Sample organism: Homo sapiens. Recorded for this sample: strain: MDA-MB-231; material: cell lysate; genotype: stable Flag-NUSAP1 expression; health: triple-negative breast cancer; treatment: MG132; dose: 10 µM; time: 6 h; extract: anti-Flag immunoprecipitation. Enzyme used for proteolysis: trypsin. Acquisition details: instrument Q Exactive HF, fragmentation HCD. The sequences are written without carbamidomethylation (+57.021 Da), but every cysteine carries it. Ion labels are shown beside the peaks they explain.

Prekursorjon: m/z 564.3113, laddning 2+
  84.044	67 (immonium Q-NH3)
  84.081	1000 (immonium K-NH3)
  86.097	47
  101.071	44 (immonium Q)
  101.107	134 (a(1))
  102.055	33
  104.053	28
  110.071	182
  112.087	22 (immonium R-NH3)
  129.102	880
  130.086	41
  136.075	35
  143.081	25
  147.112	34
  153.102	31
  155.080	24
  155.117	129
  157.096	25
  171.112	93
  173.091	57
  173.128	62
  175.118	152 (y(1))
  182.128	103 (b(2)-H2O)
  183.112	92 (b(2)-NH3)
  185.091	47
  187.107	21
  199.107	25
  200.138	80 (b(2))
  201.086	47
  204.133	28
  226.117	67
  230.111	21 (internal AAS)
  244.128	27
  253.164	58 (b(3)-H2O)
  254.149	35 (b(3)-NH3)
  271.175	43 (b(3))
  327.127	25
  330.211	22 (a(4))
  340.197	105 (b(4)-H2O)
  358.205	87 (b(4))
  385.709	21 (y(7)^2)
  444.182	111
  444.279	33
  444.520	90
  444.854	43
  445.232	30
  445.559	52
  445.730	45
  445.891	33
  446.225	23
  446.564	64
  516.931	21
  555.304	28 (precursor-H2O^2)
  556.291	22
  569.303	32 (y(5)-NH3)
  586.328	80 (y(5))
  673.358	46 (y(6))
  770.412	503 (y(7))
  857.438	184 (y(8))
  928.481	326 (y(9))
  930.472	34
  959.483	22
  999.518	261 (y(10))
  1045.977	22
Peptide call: KAASPSPQSVR [99%]
Elemental formula: C47H82N16O16
Theoretical neutral mass: 1126.6095 Da
Mass error: -1.3 ppm
Share of listed intensity explained: 57%
Cleavages seen: 7 of 10
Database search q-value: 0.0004
Protein's organism: Homo sapiens
Precursor neutral mass: 1126.608 Da
Order not fixed by the main ion series: P7-V10